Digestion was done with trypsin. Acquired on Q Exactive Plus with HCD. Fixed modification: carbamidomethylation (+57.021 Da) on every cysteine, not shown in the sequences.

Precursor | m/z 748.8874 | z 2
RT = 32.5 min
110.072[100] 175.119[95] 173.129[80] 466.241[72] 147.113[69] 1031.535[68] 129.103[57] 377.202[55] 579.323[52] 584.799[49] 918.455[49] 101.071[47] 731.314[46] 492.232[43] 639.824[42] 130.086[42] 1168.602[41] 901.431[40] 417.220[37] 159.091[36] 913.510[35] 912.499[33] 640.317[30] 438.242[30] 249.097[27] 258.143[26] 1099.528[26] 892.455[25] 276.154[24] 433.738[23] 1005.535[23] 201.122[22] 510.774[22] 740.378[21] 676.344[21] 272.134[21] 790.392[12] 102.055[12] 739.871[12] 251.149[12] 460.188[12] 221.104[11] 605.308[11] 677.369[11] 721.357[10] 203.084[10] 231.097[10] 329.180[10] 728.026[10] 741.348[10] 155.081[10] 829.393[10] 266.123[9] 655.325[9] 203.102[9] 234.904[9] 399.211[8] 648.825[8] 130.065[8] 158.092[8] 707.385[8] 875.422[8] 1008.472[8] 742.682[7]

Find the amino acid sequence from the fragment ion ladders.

The precursor m/z of 748.8874 at charge 2+ translates to a neutral mass of 1495.760 Da.

y ions in order from the C-terminus, measured from water plus a proton (19.018):
y1 147.113: +128.095 = K
y2 276.154: +129.041 = E
y3 377.202: +101.048 = T
y4 492.232: +115.030 = D
y5 605.308: +113.076 = L/I
y6 676.344: +71.036 = A
y7 790.392: +114.048 = N
y8 918.455: +128.063 = Q
y9 1031.535: +113.080 = L/I
y10 1168.602: +137.067 = H
Step from the final y ion to the whole peptide (MH+): 328.17 = an unassigned stretch

Stepping through the b ions from the N-terminus, beginning from a proton (1.007):
b2 201.122: +200.115 = a gap that may be L/I + S, or T + V (this step gives no order)
b3 329.180: +128.058 = Q
b4 466.241: +137.061 = H
b5 579.323: +113.082 = L/I
b6 707.385: +128.062 = Q
b8 892.455: +185.070 = a gap that may be A + N, or G + Q (this step gives no order)
b9 1005.535: +113.080 = L/I

The steps fix [200.115]QHLQNALDTEK, where a mass stands for residues that they leave open. L stands for leucine or isoleucine, which have the same mass.

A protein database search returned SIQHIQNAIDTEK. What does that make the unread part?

SI weighs 200.116, for the gap of 200.115.
Calculated mass 1495.763 Da; observed 1495.760 Da.

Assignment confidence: 0.99
Explained peaks: Q immonium = 101.071 | E immonium = 102.055 | H immonium = 110.072 | y1-H2O = 129.103 | y1-NH3 = 130.086 | y1 = 147.113 | a2 = 173.129 | b2 = 201.122 | internal-TE-CO = 203.102 | internal-TE = 231.097 | internal-HI = 251.149 | y2-H2O = 258.143 | internal-QH = 266.123 | y2 = 276.154 | b3 = 329.180 | y3 = 377.202 | a4 = 438.242 | b4 = 466.241 | y4 = 492.232 | b5 = 579.323 | y10^2+ = 584.799 | y5 = 605.308 | y11-H2O^2+ = 639.824 | y11-NH3^2+ = 640.317 | y11^2+ = 648.825 | y6 = 676.344 | b6 = 707.385 | p-H2O^2+ = 739.871 | p-NH3^2+ = 740.378 | y7 = 790.392 | b8-NH3 = 875.422 | b8 = 892.455 | y8-NH3 = 901.431 | y8 = 918.455 | b9 = 1005.535 | y9 = 1031.535 | y10 = 1168.602